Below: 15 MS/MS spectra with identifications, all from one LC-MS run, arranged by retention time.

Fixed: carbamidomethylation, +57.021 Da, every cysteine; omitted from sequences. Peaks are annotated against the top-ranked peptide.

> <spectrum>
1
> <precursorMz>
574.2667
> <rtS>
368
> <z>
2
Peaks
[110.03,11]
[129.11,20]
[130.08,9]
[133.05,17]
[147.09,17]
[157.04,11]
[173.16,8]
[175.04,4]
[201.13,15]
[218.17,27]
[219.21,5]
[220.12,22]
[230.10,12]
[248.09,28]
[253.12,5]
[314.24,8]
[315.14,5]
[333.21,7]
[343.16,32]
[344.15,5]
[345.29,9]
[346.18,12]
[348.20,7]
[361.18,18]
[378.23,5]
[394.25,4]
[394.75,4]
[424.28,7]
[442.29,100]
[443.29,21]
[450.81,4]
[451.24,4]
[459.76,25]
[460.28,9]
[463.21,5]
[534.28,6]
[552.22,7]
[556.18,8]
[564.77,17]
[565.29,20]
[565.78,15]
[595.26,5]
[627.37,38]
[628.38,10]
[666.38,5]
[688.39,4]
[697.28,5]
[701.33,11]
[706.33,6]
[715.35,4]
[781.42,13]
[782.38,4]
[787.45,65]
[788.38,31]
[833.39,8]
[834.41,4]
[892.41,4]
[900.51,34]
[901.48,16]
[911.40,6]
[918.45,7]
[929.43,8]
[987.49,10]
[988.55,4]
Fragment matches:
147.09 y1
345.29 y3
442.29 y4
627.37 y6
314.24 y6^2
787.45 y7
394.25 y7^2
900.51 y8
987.49 y9
361.18 b3
706.33 b6
129.11 y1-H2O
424.28 y4-H2O
230.10 b2-H2O
343.16 b3-H2O
688.39 b6-H2O
133.05 a1
220.12 a2
333.21 a3
248.09 b2 or y2
565.29 precursor-H2O^2
443.29 y4 iso1
628.38 y6 iso1
788.38 y7 iso1
901.48 y8 iso1
988.55 y9 iso1
Assignment: CSLCGQPPTK, very high, 99%

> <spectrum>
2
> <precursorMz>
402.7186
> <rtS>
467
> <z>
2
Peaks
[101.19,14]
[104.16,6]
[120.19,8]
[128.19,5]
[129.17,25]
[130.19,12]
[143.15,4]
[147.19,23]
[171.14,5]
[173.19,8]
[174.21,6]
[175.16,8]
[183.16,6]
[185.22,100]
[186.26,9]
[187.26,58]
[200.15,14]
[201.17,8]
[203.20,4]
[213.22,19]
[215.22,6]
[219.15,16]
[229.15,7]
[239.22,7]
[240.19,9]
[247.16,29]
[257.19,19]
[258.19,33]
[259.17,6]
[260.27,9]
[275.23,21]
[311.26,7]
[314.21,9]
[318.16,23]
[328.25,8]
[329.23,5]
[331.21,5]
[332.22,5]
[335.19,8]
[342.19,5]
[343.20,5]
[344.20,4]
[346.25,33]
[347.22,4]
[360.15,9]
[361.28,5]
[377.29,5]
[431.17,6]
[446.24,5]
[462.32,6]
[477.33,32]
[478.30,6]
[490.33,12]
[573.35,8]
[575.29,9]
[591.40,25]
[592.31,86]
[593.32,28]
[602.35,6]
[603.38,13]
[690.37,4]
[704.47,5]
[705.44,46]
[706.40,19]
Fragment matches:
147.19 y1
275.23 y2
346.25 y3
477.33 y4
239.22 y4^2
592.31 y5
705.44 y6
213.22 b2
129.17 y1-H2O
257.19 y2-H2O
258.19 y2-NH3
575.29 y5-NH3
185.22 a2
104.16 immonium M
478.30 y4 iso1
593.32 y5 iso1
706.40 y6 iso1
Assignment: VLDMAQK, very high, 99%

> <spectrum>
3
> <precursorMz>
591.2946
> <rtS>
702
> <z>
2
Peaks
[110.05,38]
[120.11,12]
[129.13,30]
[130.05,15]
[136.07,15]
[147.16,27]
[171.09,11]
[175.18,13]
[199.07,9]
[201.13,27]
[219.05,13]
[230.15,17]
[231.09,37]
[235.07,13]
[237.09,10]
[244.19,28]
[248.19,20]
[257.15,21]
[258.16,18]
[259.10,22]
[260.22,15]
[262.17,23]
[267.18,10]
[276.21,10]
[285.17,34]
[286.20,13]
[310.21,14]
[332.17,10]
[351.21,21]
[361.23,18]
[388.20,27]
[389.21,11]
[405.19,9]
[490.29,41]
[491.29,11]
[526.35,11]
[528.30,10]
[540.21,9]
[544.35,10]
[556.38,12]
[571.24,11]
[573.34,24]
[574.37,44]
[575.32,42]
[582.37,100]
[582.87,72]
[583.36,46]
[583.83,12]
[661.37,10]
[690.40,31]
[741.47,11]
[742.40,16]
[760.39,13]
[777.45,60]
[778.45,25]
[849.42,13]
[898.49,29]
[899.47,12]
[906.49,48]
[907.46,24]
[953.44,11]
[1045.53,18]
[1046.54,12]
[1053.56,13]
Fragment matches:
175.18 y1
262.17 y2
361.23 y3
490.29 y4
690.40 y6
777.45 y7
906.49 y8
1053.56 y9
276.21 b2
405.19 b3
244.19 y2-H2O
760.39 y7-NH3
259.10 b2-NH3
388.20 b3-NH3
248.19 a2
582.37 precursor-H2O^2
120.11 immonium F
491.29 y4 iso1
778.45 y7 iso1
907.46 y8 iso1
Assignment: QFESTVEVSR, very high, 99%

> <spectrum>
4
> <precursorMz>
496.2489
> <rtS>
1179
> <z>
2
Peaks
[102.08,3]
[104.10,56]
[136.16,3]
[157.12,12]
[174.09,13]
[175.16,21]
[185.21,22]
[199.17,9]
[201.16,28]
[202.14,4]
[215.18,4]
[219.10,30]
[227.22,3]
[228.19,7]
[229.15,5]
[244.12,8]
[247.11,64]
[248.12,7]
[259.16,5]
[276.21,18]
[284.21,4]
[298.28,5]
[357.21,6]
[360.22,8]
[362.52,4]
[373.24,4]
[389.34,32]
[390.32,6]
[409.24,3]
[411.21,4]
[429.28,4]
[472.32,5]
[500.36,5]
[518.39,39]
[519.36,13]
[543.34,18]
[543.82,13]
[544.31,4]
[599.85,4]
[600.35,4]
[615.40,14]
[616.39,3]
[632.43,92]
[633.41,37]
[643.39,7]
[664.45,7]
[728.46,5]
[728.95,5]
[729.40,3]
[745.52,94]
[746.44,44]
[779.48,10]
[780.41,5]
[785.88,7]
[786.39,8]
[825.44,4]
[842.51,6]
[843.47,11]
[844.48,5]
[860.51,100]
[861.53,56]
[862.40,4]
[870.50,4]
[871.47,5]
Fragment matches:
175.16 y1
276.21 y2
389.34 y3
518.39 y4
632.43 y5
745.52 y6
373.24 y6^2
860.51 y7
247.11 b2
360.22 b3
157.12 y1-H2O
259.16 y2-NH3
500.36 y4-H2O
615.40 y5-NH3
728.46 y6-NH3
842.51 y7-H2O
843.47 y7-NH3
219.10 a2
390.32 y3 iso1
519.36 y4 iso1
616.39 y5-NH3 iso1
633.41 y5 iso1
746.44 y6 iso1
844.48 y7-NH3 iso1
861.53 y7 iso1
Assignment: MDLNEITR, very high, 99%

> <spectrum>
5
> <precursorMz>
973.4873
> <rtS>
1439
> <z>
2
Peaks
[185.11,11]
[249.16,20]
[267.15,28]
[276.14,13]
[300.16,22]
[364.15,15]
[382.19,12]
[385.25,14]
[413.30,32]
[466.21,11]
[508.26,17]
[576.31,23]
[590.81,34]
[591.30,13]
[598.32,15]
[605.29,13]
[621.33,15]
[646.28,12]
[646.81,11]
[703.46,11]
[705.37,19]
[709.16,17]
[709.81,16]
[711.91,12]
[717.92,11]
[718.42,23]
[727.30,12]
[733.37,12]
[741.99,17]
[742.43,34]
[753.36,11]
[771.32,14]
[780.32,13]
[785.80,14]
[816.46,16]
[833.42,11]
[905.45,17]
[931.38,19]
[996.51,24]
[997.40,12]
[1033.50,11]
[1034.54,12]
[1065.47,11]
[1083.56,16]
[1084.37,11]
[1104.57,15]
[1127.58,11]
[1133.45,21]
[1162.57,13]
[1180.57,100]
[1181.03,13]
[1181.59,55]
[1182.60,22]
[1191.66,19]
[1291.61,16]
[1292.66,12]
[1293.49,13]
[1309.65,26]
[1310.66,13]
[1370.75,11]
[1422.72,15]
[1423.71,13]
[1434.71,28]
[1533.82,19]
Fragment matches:
508.26 y4
621.33 y5
905.45 y8
1033.50 y9
1104.57 y10
1191.66 y11
1434.71 y13
717.92 y13^2
1533.82 y14
300.16 b3
413.30 b4
385.25 a4
598.32 a6
1127.58 a11
Assignment: VEAIVNESAQNAVIDAM(+15.99)R, very high, 99%

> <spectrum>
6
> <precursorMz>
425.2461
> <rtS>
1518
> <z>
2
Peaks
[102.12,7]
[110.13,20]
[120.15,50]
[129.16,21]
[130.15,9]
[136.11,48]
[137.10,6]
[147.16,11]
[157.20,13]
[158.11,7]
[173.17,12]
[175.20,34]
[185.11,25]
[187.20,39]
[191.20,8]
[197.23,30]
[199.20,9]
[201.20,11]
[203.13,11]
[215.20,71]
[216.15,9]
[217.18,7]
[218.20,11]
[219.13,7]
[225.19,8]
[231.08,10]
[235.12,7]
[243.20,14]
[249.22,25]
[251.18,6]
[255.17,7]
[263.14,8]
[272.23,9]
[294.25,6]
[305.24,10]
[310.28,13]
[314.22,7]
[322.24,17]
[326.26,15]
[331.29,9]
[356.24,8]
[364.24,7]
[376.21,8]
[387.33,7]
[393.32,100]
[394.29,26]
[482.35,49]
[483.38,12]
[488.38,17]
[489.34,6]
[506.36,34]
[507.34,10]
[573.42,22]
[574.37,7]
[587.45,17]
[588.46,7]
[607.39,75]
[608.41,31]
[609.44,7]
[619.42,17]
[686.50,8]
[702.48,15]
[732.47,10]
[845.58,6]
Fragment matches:
175.20 y1
322.24 y2
393.32 y3
506.36 y4
607.39 y5
243.20 b2
157.20 y1-H2O
305.24 y2-NH3
376.21 y3-NH3
702.48 y6-H2O
225.19 b2-H2O
326.26 b3-H2O
102.12 a1
215.20 a2
120.15 immonium F
394.29 y3 iso1
507.34 y4 iso1
608.41 y5 iso1
Assignment: EITIAFR, very high, 99%

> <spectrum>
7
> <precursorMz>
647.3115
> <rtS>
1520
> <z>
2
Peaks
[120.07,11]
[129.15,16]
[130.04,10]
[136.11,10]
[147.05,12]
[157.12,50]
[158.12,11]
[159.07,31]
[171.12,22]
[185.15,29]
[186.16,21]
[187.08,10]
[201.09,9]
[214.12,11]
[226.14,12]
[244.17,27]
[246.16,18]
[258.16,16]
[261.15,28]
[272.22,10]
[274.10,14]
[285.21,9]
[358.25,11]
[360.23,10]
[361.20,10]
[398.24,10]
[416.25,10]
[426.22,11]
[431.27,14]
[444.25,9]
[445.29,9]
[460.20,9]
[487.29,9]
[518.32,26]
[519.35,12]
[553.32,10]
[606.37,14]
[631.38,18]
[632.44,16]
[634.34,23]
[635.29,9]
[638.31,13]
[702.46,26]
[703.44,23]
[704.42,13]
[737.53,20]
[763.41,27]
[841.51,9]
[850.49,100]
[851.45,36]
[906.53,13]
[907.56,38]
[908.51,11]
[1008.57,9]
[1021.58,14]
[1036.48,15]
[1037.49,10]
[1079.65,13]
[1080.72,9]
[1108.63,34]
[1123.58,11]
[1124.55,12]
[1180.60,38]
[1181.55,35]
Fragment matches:
147.05 y1
244.17 y2
358.25 y3
487.29 y4
634.34 y5
763.41 y6
850.49 y7
1036.48 y8
1123.58 y9
1180.60 y10
171.12 b2
258.16 b3
444.25 b4
129.15 y1-H2O
226.14 y2-H2O
426.22 b4-H2O
416.25 a4
638.31 precursor-H2O^2
120.07 immonium F
159.07 immonium W
635.29 y5 iso1
851.45 y7 iso1
1037.49 y8 iso1
1181.55 y10 iso1
Assignment: IGSWSEFENPK, very high, 99%

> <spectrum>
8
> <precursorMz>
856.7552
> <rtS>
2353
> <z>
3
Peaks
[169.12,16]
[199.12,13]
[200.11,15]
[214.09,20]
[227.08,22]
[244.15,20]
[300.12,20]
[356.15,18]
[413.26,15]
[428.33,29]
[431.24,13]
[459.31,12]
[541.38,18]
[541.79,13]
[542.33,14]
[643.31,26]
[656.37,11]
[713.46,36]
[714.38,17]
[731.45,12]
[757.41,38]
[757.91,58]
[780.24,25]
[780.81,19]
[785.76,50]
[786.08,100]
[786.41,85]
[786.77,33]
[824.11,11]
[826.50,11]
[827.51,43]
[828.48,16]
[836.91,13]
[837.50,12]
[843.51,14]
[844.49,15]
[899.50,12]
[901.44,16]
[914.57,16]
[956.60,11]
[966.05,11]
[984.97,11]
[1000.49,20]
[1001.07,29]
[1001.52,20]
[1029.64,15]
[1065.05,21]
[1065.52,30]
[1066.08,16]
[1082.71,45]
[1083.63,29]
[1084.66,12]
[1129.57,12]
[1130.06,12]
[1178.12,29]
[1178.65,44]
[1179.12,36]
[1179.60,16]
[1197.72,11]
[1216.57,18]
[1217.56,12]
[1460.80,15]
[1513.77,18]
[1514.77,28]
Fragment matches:
459.31 y4
1460.80 y13
780.81 y14^2
836.91 y15^2
901.44 y16^2
1000.49 y18^2
1065.52 y19^2
1129.57 y20^2
1178.12 y21^2
786.08 y21^3
824.11 y22^3
214.09 b2
541.38 y5-NH3 or a5
Assignment: VNPEEAQQLVTGTHDEMMVALQK, high, 90%

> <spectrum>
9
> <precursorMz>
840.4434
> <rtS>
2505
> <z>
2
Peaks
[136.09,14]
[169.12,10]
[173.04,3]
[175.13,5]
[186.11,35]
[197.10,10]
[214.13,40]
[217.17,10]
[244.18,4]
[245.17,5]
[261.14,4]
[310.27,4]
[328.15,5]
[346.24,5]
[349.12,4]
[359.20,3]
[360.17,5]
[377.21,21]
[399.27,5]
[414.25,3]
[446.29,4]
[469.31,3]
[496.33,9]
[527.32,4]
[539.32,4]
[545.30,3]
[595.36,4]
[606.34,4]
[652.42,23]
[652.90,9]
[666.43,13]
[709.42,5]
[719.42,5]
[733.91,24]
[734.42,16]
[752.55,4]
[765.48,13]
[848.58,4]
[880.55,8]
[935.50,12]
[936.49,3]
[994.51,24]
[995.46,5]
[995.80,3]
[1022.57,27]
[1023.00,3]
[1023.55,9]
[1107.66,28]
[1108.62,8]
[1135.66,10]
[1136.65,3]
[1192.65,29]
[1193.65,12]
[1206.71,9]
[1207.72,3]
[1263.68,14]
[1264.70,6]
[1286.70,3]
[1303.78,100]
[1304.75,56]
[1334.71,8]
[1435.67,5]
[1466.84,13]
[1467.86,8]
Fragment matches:
175.13 y1
496.33 y4
595.36 y5
666.43 y6
765.48 y7
880.55 y8
994.51 y9
1107.66 y10
1206.71 y11
1303.78 y12
652.42 y12^2
1466.84 y13
733.91 y13^2
214.13 b2
377.21 b3
244.18 y2-H2O
245.17 y2-NH3
1286.70 y12-NH3
197.10 b2-NH3
359.20 b3-H2O
360.17 b3-NH3
186.11 a2
446.29 a4
136.09 immonium Y
995.46 y9 iso1
1108.62 y10 iso1
1207.72 y11 iso1
1304.75 y12 iso1
1467.86 y13 iso1
Assignment: NVYPVLNDVAVFSSR, very high, 99%

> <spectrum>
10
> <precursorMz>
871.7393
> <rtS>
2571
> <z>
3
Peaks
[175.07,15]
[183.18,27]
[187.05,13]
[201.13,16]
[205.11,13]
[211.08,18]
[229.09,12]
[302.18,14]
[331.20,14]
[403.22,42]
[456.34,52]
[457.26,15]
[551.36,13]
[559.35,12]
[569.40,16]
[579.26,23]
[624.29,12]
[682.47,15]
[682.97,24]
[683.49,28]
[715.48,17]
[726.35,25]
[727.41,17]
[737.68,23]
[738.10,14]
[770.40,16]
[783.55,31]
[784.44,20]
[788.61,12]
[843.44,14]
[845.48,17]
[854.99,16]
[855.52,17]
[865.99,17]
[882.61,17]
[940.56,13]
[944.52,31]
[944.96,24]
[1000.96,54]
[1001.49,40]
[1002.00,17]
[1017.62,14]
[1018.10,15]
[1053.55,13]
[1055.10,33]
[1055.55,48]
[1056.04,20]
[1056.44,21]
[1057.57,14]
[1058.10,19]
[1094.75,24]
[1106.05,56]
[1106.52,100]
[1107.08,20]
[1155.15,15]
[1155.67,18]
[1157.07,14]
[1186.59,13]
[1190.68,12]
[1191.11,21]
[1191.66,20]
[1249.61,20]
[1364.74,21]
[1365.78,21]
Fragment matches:
175.07 y1
624.29 y5
1055.55 y8
843.44 y13^2
944.52 y15^2
1000.96 y16^2
1106.05 y18^2
302.18 b3
403.22 b4
726.35 b7
845.48 b15^2
1186.59 y9 or b11
865.99 precursor-H2O^3
Assignment: SDVTPILSDEELQMMHYYASQR, very high, 98%

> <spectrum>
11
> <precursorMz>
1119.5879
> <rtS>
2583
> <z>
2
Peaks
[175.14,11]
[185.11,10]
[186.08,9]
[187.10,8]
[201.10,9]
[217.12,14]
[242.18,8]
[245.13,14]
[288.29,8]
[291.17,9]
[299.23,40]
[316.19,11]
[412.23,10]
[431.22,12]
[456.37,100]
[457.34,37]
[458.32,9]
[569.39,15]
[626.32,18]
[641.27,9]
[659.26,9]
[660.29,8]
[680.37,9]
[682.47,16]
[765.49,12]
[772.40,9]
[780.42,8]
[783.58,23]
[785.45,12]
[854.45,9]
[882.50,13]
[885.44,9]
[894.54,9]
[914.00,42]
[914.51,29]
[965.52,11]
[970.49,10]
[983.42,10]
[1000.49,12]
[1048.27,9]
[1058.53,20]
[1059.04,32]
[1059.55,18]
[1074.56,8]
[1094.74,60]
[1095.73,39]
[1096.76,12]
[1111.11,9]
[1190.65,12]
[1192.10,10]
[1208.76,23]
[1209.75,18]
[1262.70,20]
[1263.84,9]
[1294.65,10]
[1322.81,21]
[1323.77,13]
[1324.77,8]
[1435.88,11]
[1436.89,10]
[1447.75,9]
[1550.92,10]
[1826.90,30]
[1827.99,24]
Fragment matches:
626.32 y6
854.45 y8
780.42 y14^2
1826.90 y17
914.00 y17^2
970.49 y18^2
299.23 b3
412.23 b4
894.54 a9
1827.99 y17 iso1
Assignment: NALIPIGDKFSEVIDTAGSYK, high, 90%

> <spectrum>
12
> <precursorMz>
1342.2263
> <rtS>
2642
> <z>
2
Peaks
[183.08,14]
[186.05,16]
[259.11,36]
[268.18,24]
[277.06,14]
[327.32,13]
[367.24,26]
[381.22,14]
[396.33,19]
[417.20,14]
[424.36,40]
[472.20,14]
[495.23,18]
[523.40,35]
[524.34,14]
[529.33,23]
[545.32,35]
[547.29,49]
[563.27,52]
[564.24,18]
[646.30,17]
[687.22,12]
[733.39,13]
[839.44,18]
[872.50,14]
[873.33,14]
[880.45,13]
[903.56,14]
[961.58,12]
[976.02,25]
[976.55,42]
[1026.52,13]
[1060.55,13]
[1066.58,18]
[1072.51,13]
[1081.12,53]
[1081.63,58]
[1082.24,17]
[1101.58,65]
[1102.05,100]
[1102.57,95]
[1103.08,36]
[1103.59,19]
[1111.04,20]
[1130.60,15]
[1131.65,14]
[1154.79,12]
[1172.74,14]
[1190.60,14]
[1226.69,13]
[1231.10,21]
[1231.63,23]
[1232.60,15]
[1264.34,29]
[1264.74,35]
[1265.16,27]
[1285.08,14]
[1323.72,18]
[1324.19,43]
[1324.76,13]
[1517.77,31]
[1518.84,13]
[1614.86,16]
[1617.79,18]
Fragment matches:
547.29 y5
646.30 y6
1101.58 y11
1172.74 y12
1617.79 y17
976.02 y20^2
1081.12 y22^2
1130.60 y23^2
1264.34 y26^2
424.36 b5
523.40 b6
733.39 b8
1066.58 b11
529.33 y5-H2O
1026.52 y10-H2O
396.33 a5
524.34 b6 iso1
Assignment: GVPVAVPLPHVSGSDVAGDVIAVGEDVK, high, 90%

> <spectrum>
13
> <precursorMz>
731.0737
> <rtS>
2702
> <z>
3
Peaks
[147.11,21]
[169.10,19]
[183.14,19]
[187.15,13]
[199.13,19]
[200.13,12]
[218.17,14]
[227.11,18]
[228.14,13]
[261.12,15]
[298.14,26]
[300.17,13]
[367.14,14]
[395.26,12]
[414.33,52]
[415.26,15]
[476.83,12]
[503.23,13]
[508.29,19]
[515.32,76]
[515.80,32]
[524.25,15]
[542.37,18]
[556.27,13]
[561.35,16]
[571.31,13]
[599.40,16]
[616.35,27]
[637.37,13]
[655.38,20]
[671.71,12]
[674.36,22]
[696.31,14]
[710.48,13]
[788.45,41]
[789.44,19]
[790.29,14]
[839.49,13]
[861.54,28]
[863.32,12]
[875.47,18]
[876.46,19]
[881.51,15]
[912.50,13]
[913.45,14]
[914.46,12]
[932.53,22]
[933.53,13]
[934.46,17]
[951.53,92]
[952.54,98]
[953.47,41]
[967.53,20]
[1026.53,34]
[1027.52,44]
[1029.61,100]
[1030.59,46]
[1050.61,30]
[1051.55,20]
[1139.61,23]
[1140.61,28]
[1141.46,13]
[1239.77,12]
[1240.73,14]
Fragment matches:
147.11 y1
414.33 y4
861.54 y8
932.53 y9
1029.61 y10
515.32 y10^2
1239.77 y12
300.17 b3
542.37 b5
655.38 b6
881.51 b8
952.54 b9
395.26 b4-H2O
524.25 b5-H2O
637.37 b6-H2O
934.46 b9-H2O
415.26 y4 iso1
933.53 y9 iso1
953.47 b9 iso1
1030.59 y10 iso1
Assignment: ELGIELPEAPIPAGNYIPAVK, very high, 98%

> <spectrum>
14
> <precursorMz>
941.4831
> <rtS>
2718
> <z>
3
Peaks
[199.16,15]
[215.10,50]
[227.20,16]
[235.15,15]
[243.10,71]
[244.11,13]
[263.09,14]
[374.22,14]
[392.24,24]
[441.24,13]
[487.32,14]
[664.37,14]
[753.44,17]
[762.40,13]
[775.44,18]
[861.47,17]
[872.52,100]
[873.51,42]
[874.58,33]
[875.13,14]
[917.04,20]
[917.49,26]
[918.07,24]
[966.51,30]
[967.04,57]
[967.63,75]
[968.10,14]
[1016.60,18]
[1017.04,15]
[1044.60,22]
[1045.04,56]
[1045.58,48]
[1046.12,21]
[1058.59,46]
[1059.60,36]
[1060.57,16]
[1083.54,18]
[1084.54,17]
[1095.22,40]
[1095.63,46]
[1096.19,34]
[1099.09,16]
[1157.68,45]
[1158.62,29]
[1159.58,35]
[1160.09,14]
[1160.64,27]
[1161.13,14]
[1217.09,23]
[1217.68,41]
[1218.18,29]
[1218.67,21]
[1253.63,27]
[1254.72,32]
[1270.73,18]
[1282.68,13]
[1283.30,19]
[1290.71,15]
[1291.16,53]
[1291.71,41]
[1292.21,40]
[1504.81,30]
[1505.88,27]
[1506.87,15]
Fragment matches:
775.44 y7
872.52 y8
1058.59 y9
1157.68 y10
1270.73 y11
1504.81 y13
917.04 y16^2
966.51 y17^2
1045.04 y19^2
1095.22 y20^2
1159.58 y21^2
1217.09 y22^2
1290.71 y23^2
243.10 b2
1217.68 b11
1253.63 y11-NH3
487.32 b4-H2O
215.10 a2
873.51 y8 iso1
1059.60 y9 iso1
1158.62 y10 iso1
1505.88 y13 iso1
Assignment: IEFDETGVVLNTPHIVWPGGQMQVR, very high, 99%

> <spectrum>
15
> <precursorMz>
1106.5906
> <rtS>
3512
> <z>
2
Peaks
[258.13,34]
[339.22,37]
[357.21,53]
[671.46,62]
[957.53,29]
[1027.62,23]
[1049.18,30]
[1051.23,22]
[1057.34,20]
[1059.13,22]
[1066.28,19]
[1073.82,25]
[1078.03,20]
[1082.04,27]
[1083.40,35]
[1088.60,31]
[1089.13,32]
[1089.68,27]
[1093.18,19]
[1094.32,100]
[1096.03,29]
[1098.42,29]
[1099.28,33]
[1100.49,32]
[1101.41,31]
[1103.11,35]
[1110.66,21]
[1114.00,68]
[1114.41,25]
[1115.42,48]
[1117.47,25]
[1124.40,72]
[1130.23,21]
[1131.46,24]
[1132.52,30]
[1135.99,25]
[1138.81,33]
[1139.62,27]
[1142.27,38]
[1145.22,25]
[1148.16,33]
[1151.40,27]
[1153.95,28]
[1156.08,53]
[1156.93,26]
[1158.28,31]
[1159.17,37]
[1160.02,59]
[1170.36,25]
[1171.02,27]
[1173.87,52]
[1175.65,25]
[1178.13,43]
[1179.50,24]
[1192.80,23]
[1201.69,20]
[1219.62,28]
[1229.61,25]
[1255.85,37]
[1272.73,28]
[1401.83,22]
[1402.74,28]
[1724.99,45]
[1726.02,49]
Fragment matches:
671.46 y6
957.53 y9
1088.60 y10
1201.69 y11
1272.73 y12
1401.83 y13
1724.99 y16
258.13 b2
357.21 b3
339.22 b3-H2O
1098.42 precursor-NH3^2
1726.02 y16 iso1
Assignment: EQVMPLLEAIMSAQPTVNIK, high, 90%

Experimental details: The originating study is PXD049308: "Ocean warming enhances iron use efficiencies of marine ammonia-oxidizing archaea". The sample was prepared from Nitrosopumilus maritimus SCM1. The digest was prepared with trypsin. Mass spectrometer: Orbitrap Fusion. The fragment scans are low resolution (about ±0.5 m/z).